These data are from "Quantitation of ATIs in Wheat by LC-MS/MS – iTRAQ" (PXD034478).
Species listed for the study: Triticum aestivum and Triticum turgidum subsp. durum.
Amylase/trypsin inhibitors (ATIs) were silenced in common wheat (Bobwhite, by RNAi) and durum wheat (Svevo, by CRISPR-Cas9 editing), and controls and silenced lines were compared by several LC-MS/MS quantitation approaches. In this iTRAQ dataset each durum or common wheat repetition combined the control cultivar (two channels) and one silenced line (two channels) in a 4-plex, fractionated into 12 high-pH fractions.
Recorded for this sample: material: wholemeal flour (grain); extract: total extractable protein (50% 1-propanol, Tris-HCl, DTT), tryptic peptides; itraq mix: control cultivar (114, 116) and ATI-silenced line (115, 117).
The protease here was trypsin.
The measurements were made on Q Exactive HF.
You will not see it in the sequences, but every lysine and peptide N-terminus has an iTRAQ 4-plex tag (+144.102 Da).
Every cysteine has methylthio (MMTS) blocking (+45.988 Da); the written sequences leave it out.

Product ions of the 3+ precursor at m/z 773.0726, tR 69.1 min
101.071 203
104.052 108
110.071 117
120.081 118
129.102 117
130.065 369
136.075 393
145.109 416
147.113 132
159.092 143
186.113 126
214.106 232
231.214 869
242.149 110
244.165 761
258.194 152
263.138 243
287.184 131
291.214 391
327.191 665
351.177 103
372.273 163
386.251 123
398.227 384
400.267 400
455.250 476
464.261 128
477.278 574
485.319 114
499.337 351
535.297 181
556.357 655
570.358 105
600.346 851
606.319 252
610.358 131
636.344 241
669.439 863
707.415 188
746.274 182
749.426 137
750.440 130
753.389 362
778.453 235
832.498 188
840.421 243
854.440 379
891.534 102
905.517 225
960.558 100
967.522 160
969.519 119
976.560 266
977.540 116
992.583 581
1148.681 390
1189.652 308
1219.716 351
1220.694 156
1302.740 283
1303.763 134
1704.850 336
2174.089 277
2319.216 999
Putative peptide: AALVGLYQDGSMLTFEGEK (confidence 0.80); or AALVGLYQEGSMLSFEGEK (confidence 0.15)
Different peptides fit this precursor.
Precursor neutral mass: 2316.196 Da
Peak annotations under the best match:
669.439	b6
556.357	b5
477.278	y3
145.109	tag ion
400.267	b3
136.075	imm(Y)
291.214	y1
854.440	y6
753.389	y5
499.337	b4
606.319	y4
101.071	imm(Q)
832.498	b7
372.273	a3
967.522	y7
287.184	b2
120.081	imm(F)
104.052	imm(M)
960.558	b8